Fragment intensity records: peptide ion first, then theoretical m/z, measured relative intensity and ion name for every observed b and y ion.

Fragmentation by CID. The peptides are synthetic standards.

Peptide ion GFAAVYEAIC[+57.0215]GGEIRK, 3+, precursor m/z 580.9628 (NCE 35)
205.097	6	b2
273.174	1	y4++
276.134	6	b3
301.685	1	y5++
303.214	1	y2
330.195	1	y6++
347.171	5	b4
410.211	1	y7++
416.298	1	y3
446.240	9	b5
466.753	2	y8++
502.271	2	y9++
545.341	1	y4
566.793	4	y10++
602.362	1	y5
609.303	1	b6
648.324	50	y11++
659.383	1	y6
697.858	23	y12++
733.377	27	y13++
738.346	1	b7
768.896	100	y14++
797.888	1	b15++
809.383	1	b8
819.414	1	y7
842.430	1	y15++
922.467	1	b9
932.498	1	y8
1082.498	1	b10

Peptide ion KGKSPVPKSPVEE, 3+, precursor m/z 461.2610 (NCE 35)
148.060	9	y1
186.124	1	b2
201.129	1	b4++
277.103	19	y2
299.190	32	b6++
314.219	2	b3
347.716	1	b7++
376.171	1	y3
393.206	29	y7++
401.251	1	b4
411.763	1	b8++
455.279	1	b9++
473.224	1	y4
491.266	1	y9++
498.303	1	b5
503.806	1	b10++
534.782	1	y10++
553.340	37	b11++
560.256	3	y5
597.372	14	b6
617.861	100	b12++
627.340	11	y12++
688.351	1	y6
694.425	1	b7
785.404	32	y7
822.520	1	b8
884.472	1	y8
909.552	1	b9
981.525	1	y9
1068.557	1	y10

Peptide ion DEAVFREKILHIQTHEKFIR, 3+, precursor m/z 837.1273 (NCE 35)
245.077	5	b2
282.187	1	y4++
288.203	2	y2
316.114	8	b3
415.182	7	b4
415.238	7	y6++
424.201	1	b7++
435.271	9	y3
465.761	4	y7++
488.248	1	b8++
529.791	4	y8++
544.790	4	b9++
562.251	2	b5
563.366	37	y4
586.333	28	y9++
601.332	3	b10++
654.862	36	y10++
669.862	65	b11++
692.409	24	y5
711.404	24	y11++
718.352	10	b6
726.404	64	b12++
767.946	11	y12++
790.433	27	b13++
829.468	29	y6
831.994	1	y13++
840.957	1	b14++
847.394	9	b7
896.515	8	y14++
909.487	13	b15++
930.516	63	y7
974.008	46	b16++
974.566	46	y15++
975.489	21	b8
1038.055	15	b17++
1048.100	7	y16++
1058.574	100	y8
1088.573	19	b9
1097.634	8	y17++
1111.589	7	b18++
1133.153	4	y18++
1168.131	35	b19++
1171.658	48	y9
1197.674	1	y19++
1201.658	28	b10
1308.717	11	y10
1338.716	16	b11
1421.801	3	y11
1451.801	4	b12
1534.885	1	y12
1579.859	2	b13
1662.980	1	y13
1680.907	1	b14
1817.966	1	b15